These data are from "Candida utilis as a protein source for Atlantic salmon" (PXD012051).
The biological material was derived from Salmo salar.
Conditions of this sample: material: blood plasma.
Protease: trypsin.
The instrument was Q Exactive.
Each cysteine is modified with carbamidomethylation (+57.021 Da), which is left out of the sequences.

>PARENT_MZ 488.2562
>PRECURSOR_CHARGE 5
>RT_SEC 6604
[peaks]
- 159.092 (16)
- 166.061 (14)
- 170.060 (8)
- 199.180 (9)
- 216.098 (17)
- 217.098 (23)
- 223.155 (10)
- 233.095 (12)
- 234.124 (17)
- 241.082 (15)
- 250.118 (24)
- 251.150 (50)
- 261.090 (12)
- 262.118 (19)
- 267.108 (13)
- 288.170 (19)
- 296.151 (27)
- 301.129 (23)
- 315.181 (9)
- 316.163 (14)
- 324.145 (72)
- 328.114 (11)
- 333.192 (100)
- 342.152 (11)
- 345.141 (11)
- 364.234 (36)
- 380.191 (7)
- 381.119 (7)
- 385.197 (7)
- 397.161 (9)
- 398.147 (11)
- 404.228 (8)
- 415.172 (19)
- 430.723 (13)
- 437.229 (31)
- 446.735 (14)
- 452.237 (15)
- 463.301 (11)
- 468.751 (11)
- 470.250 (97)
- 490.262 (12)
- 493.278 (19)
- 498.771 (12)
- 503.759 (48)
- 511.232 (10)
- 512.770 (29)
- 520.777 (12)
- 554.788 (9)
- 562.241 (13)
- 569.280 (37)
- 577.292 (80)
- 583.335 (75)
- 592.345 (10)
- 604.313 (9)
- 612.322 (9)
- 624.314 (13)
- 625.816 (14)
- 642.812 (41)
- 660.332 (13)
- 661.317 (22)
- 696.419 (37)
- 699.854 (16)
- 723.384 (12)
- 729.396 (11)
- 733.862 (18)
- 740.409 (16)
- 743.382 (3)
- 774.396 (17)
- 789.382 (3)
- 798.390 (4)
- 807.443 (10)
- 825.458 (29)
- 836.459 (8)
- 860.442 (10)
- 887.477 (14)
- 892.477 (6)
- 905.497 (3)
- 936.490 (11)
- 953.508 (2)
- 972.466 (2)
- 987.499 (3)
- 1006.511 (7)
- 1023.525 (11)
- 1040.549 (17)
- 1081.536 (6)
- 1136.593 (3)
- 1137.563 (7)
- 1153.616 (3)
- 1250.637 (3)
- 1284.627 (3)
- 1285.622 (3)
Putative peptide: FNYHVLLHEMISQEIIHWK (prob. 99%)
Modified residues: none
Mass error: +1.4 ppm
Share of listed intensity explained: 74%
Bond coverage: 15 of 18
Protein match: Latexin (LXN, B5X2I6)
Organism: Salmo salar
Precursor neutral mass: 2436.245 Da
Order not fixed by the main ion series: F1-N2, Y3-H4, W18-K19
Peak labels: 333.19 y2, 470.25 y3, 583.34 y4, 696.42 y5, 825.46 y6, 953.51 y7, 1040.55 y8, 520.78 y8²⁺, 262.12 b2, 562.24 b4, 661.32 b5, 774.40 b6, 887.48 b7, 512.77 b8²⁺, 577.29 b9²⁺, 385.20 b9³⁺, 1284.63 b10, 642.81 b10²⁺, 315.18 y2-H2O, 316.16 y2-NH3, 452.24 y3-H2O, 807.44 y6-H2O, 404.23 y6-H2O²⁺, 936.49 y7-NH3, 468.75 y7-NH3²⁺, 1023.53 y8-NH3, 503.76 b8-H2O²⁺, 733.86 b12-H2O²⁺, 798.39 b13-NH3²⁺, 1137.56 b18-NH3²⁺, 234.12 a2, 216.10 int(SQ), 223.16 int(LH-CO), 233.10 int(EM-CO), 251.15 int(LH), 261.09 int(EM), 267.11 int(HE), 296.15 int(HW-CO), 301.13 int(YH), 324.15 int(HW), 345.14 int(SQE), 364.23 int(LLH), 380.19 int(LHE), 398.15 int(HEM), 415.17 int(NYH), 437.23 int(IHW), 463.30 int(HVLL), 493.28 int(LLHE), 511.23 int(LHEM), 159.09 Imm-W, 1285.62 b10 iso1